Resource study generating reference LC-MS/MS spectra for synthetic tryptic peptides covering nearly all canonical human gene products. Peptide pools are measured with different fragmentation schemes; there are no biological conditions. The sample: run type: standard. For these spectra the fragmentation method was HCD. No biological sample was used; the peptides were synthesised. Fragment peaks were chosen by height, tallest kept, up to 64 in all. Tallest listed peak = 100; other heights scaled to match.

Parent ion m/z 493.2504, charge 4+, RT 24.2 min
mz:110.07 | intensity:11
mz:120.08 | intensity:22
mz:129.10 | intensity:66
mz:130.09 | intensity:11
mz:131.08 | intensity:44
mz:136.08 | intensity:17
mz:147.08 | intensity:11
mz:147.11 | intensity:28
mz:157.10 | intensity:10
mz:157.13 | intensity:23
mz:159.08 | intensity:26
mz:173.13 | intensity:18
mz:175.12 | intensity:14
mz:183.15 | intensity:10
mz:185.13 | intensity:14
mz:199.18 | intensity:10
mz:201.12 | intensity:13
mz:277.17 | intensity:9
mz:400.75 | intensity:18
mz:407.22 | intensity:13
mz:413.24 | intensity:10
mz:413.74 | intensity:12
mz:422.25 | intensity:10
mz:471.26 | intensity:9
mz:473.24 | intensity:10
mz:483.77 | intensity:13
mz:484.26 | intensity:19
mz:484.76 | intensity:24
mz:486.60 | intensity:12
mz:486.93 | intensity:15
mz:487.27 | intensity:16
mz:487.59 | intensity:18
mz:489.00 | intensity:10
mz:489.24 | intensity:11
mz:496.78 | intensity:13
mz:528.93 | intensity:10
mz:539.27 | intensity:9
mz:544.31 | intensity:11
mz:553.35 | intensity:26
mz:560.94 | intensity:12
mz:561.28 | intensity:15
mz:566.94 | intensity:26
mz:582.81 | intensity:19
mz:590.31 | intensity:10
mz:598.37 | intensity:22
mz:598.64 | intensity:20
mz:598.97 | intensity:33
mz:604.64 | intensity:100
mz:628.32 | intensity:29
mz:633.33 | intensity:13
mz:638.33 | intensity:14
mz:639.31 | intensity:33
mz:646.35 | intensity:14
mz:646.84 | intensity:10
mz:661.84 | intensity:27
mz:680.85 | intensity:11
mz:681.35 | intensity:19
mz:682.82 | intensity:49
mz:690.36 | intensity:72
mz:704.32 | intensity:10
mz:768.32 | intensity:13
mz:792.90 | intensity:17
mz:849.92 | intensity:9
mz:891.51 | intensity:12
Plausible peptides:
1. SALNSHSMVHIEEKPYK 99%
Formula: C86H136N24O27S
Calculated monoisotopic mass: 1968.9727 Da
Explained intensity: 37%
Residues the ladder does not order: S7-K14, P15-Y16
Ions assigned: y1 +K 147.11, y3 +PY 407.22, y11++ 680.85, y13++ +SH 792.90, y13+++ 528.93, y14++ +N 849.92, y14+++ 566.94, y15+++ +L 604.64, y16+++ +A 628.32, b2 +SA 159.08, b5 +LNS 473.24, y1-H2O 129.10, y1-NH3 130.09, y2-NH3++ 147.08, y5-H2O 646.35, a2 131.08, precursor-NH3++++ 489.00, imm(H) 110.07, imm(Y) 136.08